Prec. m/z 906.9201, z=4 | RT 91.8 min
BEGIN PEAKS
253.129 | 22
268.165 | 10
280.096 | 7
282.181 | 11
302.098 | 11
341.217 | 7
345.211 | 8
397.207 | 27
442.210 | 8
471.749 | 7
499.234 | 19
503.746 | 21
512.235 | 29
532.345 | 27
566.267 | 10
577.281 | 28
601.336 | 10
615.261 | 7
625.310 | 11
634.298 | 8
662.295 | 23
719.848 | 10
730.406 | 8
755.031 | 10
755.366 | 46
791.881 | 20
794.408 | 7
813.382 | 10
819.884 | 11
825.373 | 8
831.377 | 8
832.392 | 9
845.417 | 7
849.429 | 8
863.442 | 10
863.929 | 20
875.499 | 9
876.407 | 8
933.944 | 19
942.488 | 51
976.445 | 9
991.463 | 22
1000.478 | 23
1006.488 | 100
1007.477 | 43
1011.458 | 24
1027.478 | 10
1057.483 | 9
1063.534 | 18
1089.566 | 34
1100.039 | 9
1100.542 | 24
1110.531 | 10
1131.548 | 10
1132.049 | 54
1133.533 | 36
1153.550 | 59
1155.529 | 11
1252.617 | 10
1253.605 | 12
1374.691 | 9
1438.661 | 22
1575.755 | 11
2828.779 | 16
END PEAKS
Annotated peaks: 1438.661 [y12+], 819.884 [y14++], 876.407 [y15++], 933.944 [y16++], 755.031 [y20+++], 831.377 [y22+++], 442.210 [b4+], 499.234 [b5+], 662.295 [b6+], 832.392 [b8+], 634.298 [a6+]
Best candidate: AC(cam)PLGYGIDDAQTPLADDIEAGEVFPDM(ox)DQK(cm)AK, 0.30
Precursor neutral mass: 3623.651 Da

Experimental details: Taxon: Phaeocystis antarctica. Enzyme used for proteolysis: trypsin. Run on Q Exactive.